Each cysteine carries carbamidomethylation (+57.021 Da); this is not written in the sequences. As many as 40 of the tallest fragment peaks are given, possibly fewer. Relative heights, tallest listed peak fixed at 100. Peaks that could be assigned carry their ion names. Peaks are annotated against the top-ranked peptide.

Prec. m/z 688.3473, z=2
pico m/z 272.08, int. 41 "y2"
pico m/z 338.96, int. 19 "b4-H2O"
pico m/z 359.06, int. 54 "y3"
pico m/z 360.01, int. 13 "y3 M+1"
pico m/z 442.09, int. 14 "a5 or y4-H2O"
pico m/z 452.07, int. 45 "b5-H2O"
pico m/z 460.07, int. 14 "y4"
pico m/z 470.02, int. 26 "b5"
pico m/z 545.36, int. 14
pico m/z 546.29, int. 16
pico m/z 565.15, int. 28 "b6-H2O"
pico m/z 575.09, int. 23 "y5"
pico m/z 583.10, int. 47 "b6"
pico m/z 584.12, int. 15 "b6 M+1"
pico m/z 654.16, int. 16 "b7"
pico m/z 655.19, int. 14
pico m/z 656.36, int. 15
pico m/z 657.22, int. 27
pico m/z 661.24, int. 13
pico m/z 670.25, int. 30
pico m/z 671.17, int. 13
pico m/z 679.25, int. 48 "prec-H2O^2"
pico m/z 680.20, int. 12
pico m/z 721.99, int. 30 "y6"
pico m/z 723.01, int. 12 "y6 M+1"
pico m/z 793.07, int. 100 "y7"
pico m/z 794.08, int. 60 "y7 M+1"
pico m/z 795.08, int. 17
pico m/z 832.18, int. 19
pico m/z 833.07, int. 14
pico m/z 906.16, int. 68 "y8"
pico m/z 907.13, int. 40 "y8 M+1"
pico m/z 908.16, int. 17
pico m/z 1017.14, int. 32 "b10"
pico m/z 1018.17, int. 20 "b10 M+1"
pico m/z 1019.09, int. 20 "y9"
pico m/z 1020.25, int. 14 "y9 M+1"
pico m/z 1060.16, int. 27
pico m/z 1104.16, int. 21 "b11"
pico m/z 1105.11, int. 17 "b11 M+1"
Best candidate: EGVALIAM(ox)DTSPR [confident, 99%]
Modified residues: oxidation on M8
Formula: C57H98N16O21S
Share of listed intensity explained: 77%
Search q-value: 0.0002
Order not shown by the fragments: E1-A4, P12-R13

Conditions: Protease for the digest: trypsin. Peptide fragmentation: CID. Expect fragment mass errors of up to 0.5 m/z.